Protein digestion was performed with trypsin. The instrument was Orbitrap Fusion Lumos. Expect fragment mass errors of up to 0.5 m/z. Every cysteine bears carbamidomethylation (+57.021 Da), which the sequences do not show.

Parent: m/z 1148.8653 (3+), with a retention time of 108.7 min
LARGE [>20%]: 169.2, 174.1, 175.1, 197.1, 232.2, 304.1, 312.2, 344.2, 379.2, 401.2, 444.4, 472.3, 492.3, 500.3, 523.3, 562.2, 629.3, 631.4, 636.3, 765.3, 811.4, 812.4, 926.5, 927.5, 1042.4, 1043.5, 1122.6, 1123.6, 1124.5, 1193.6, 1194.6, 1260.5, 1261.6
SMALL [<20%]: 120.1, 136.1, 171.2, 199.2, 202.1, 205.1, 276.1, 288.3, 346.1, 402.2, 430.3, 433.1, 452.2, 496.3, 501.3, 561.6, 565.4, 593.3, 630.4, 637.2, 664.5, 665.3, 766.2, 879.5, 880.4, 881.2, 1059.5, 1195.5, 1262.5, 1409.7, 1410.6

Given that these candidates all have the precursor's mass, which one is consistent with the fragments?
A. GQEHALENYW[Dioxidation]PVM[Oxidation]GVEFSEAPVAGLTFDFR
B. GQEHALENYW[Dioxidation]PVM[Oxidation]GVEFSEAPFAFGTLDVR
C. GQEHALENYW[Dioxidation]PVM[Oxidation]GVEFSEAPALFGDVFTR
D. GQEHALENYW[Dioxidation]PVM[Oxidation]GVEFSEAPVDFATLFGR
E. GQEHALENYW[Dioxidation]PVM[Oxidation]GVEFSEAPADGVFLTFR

GQEHALENYW[Dioxidation]PVM[Oxidation]GVEFSEAPVDFATLFGR, listed as D.

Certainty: 90%
Marked peaks: 175.1 y(1), 232.2 y(2), 379.2 y(3), 492.3 y(4), 593.3 y(5), 664.5 y(6), 811.4 y(7), 926.5 y(8), 1122.6 y(10), 1193.6 y(11), 1409.7 y(13), 452.2 b(4), 523.3 b(5), 636.3 b(6), 765.3 b(7), 879.5 b(8), 1042.4 b(9), 1260.5 b(10), 120.1 imm. F, 136.1 imm. Y, 766.2 b(7) isotope, 1194.6 y(11) isotope, 1410.6 y(13) isotope